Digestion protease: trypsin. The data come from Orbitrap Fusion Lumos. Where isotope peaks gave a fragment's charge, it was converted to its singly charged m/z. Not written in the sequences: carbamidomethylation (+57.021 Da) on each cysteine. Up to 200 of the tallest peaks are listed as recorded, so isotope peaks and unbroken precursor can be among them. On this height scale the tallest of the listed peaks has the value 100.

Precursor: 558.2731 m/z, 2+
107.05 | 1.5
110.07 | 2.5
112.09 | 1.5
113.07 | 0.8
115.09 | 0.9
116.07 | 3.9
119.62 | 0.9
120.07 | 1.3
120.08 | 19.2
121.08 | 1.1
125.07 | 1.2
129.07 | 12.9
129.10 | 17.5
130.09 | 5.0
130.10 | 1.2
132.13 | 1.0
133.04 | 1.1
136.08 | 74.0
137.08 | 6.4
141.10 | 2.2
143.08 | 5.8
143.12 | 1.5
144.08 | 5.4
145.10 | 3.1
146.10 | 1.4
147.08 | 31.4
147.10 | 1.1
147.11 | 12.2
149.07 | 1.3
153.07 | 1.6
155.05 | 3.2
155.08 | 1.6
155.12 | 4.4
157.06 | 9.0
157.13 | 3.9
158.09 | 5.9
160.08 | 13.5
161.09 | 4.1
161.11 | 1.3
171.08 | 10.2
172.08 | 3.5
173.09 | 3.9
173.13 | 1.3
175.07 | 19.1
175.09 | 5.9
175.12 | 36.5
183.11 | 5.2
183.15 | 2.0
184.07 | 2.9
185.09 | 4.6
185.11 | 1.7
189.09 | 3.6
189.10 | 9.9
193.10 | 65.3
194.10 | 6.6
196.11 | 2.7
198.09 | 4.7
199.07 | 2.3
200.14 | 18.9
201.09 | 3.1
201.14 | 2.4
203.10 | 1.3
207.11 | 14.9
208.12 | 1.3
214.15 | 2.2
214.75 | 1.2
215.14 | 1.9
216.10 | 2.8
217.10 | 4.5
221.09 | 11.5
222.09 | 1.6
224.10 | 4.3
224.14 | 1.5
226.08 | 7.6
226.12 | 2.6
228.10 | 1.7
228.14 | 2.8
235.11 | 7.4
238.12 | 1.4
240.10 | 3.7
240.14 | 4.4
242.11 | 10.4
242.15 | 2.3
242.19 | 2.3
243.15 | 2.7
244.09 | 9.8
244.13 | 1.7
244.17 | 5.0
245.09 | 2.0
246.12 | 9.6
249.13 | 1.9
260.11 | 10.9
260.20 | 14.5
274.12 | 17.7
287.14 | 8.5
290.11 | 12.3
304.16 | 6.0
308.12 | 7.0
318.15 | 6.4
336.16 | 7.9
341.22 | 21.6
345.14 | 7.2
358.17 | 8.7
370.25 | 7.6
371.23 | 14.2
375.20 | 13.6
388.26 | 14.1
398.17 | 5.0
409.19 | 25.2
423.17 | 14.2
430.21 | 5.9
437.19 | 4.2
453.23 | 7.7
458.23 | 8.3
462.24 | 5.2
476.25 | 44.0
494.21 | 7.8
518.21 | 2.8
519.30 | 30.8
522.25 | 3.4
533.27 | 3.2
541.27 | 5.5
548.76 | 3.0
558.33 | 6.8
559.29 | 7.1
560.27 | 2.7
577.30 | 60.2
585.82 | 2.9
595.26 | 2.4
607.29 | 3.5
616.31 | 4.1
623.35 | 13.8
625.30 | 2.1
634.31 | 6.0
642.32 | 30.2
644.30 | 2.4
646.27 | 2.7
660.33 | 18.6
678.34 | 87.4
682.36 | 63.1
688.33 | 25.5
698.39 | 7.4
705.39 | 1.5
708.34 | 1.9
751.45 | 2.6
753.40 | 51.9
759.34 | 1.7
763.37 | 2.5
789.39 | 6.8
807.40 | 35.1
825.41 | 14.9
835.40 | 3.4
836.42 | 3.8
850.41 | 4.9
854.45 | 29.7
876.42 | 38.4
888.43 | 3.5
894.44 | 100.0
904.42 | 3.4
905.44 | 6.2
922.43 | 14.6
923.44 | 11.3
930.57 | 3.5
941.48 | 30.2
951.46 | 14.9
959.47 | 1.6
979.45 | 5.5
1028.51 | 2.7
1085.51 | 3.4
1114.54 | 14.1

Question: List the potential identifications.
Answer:
1. SSSTAYMQLK	confident, 99%

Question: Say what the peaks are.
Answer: 129.10 [y1-H2O+] | 130.09 [y1-NH3+] | 136.08 [Imm-Y] | 137.08 [Imm-Y 13C] | 147.08 [a2+] | 147.11 [y1+] | 157.06 [b2-H2O+] | 175.07 [b2+] | 242.19 [y2-H2O+] | 244.09 [b3-H2O+] | 260.20 [y2+] | 318.15 [internal-TAY-H2O] | 336.16 [internal-TAY] | 345.14 [b4-H2O+] | 370.25 [y3-H2O+] | 371.23 [y3-NH3+] | 388.26 [y3+] | 423.17 [internal-YMQ] | 462.24 [y8-H2O++] | 494.21 [internal-AYMQ] | 519.30 [y4+] | 682.36 [y5+] | 753.40 [y6+] | 854.45 [y7+] | 941.48 [y8+] | 1028.51 [y9+]

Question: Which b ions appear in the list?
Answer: b2.

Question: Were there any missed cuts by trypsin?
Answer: No.

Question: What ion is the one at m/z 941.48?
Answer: The ion observed at m/z 941.48 is y8+. It represents the last 8 residues (STAYMQLK), charge 1+.

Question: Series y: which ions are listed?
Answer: y1, y2, y3, y4, y5, y6, y7, y8 and y9.